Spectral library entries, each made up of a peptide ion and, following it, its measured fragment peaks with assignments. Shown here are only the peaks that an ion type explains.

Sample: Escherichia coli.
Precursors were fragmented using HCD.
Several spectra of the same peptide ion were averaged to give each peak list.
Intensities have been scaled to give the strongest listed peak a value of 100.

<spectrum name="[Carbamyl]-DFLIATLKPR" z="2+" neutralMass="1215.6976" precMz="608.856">
<mz_array>120.081 157.134 175.119 185.129 233.165 261.159 272.171 278.114 306.108 343.222 391.198 399.764 400.266 419.192 456.306 513.351 529.840 532.276 614.398 685.435 798.519 911.603</mz_array>
<intensity_array>85 7 9 6 5 5 16 5 90 9 10 11 14 53 7 12 5 11 33 100 67 15</intensity_array>
<ion>"immonium F" "IA-CO internal" "y1" "IA internal" "FL-CO internal" "FL internal" "y2" "a2" "b2" "y6^2" "a3" "y7^2" "y3" "b3" "y8^2" "y4" "y9^2" "b4" "y5" "y6" "y7" "y8"</ion>
</spectrum>
Assignment confidence: confident

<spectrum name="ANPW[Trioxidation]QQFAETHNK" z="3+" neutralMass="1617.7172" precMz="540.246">
<mz_array>120.081 129.102 130.086 147.113 158.092 159.093 169.061 186.087 239.114 252.109 261.156 398.216 499.263 628.303 699.343 846.409</mz_array>
<intensity_array>100 39 16 23 11 16 52 30 13 14 32 20 27 24 33 23</intensity_array>
<ion>"immonium F" "y1-H2O" "y1-NH3" "y1" "a2" "immonium W" "b2-NH3" "b2" "TH internal" "HN internal" "y2" "y3" "y4" "y5" "y6" "y7"</ion>
</spectrum>
Assignment confidence: confident

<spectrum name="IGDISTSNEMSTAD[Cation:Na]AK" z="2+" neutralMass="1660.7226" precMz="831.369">
<mz_array>129.102 130.086 147.113 171.113 200.139 201.124 218.150 229.119 258.145 286.140 355.161 373.172 988.399 1075.434 1159.459 1176.481 1245.507 1263.515 1376.603 1444.587 1548.645</mz_array>
<intensity_array>49 31 55 19 9 39 69 7 8 100 9 9 8 20 17 20 10 51 8 38 13</intensity_array>
<ion>"y1-H2O" "y1-NH3" "y1" "b2" "y2-H2O" "y2-NH3" "y2" "DI internal" "a3" "b3" "y3" "GDIS internal" "y9" "y10" "y11-NH3" "y11" "y12-H2O" "y12" "y13" "b14" "y15"</ion>
</spectrum>
Assignment confidence: confident

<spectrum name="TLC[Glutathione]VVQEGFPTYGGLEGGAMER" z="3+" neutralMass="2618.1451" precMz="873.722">
<mz_array>181.097 187.144 199.108 215.139 243.133 258.108 278.113 419.191 435.202 506.240 563.259 570.262 620.281 623.211 669.311 722.285 731.313 749.324 821.354 862.408 919.429 949.411 976.451 1060.442 1078.450 1135.481 1139.514 1240.561 1250.547 1264.531 1282.545 1319.605 1337.616</mz_array>
<intensity_array>16 15 18 8 6 5 4 4 6 4 13 4 62 5 54 4 4 56 6 14 38 5 100 5 5 12 48 24 7 5 19 9 59</intensity_array>
<ion>"PT-H2O internal" "a2" "PT internal" "b2" "LE internal" "QE internal" "YGG internal" "PTYG internal" "y3" "y4" "y5" "y11^2" "y6" "b3" "y13^2" "b4" "y7-H2O" "y7" "b5" "y8" "y9" "b6" "y10" "b7-H2O" "b7" "b8" "y11" "y12" "y21-H2O^2" "b9-H2O" "b9" "y13-H2O" "y13"</ion>
</spectrum>
Assignment confidence: confident

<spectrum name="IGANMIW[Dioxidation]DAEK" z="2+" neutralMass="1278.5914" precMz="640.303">
<mz_array>104.053 129.102 130.086 143.118 147.113 171.113 186.087 242.150 243.109 258.145 339.166 347.192 374.148 462.219 487.233 663.265 680.287 793.371 924.411 1038.455 1109.490 1166.512</mz_array>
<intensity_array>15 28 19 20 30 100 19 20 19 9 10 23 10 26 10 17 48 57 28 20 10 37</intensity_array>
<ion>"immonium M" "y1-H2O" "y1-NH3" "a2" "y1" "b2" "AN internal" "b3" "GAN internal" "y2-H2O" "b4-NH3" "y3" "GANM internal" "y4" "b5" "y5-NH3" "y5" "y6" "y7" "y8" "y9" "y10"</ion>
</spectrum>
Assignment confidence: confident